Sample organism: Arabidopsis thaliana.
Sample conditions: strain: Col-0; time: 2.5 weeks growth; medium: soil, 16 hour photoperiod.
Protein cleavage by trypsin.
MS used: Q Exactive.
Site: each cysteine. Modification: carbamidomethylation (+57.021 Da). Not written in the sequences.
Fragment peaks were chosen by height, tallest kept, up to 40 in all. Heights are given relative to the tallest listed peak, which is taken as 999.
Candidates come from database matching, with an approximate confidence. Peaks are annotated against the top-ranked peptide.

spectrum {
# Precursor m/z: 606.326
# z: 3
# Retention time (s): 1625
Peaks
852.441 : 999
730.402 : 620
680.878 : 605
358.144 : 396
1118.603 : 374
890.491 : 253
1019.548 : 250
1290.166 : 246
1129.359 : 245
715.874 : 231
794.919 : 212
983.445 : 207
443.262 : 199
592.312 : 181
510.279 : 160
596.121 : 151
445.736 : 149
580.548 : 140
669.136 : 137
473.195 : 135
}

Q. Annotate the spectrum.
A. 443.262 y4, 890.491 y8, 1019.548 y9 +E, 510.279 y9^2+, 1118.603 y10 +V, 680.878 y12^2+ +EL, 730.402 y13^2+ +V, 794.919 y14^2+ +E, 852.441 y15^2+ +D

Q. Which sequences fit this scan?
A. IDEVELVEGRPHPAQK, near certain, 99%